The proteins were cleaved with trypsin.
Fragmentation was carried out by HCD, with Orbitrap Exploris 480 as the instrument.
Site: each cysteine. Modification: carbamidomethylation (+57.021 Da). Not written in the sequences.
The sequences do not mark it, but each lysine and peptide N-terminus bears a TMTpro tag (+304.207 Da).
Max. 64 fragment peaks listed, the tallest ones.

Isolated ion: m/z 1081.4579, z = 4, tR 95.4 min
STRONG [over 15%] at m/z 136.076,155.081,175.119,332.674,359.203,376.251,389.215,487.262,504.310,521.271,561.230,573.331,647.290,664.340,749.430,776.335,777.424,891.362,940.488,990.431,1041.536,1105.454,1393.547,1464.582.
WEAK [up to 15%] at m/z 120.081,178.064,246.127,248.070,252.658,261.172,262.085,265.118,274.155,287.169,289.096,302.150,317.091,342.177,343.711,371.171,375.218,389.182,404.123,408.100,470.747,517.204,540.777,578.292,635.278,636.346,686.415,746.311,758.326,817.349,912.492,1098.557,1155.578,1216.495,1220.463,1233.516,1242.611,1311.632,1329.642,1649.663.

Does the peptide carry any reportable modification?
The answer is no.

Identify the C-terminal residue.
Arginine, symbol R.

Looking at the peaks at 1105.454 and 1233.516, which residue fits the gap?
Taking the difference yields 128.062, in agreement with glutamine (Q), residue mass 128.059.

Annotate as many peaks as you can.
175.119: y1, 359.203: y3, 487.262: y4, 647.290: y5, 776.335: y6, 891.362: y7, 990.431: y8, 1105.454: y9, 1233.516: y10, 1393.547: y11, 1464.582: y12, 1649.663: y14, 376.251: b1, 504.310: b2, 664.340: b3, 777.424: b4, 940.488: b5, 1041.536: b6, 1098.557: b7, 1155.578: b8, 1242.611: b9, 1329.642: b10, 342.177: y3-NH3, 758.326: y6-H2O, 1216.495: y10-NH3, 1311.632: b10-H2O, 636.346: a3, 749.430: a4, 912.492: a5, 155.081: internal PG, 248.070: internal CS, 262.085: internal TC, 265.118: internal YT, 289.096: internal QC, 302.150: internal PGF, 389.182: internal PGFS, 404.123: internal CQD, 408.100: internal CSC, 561.230: internal PGFSGD, 120.081: F immonium, 136.076: Y immonium

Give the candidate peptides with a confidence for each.
AQCIYTGGSSYTCSCLPGFSGDGQACQDVDECQPSR - 99%

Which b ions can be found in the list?
b1, b2, b3, b4, b5, b6, b7, b8, b9 and b10.

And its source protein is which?
Nidogen-1 (NID1, P14543), residues 775 to 810.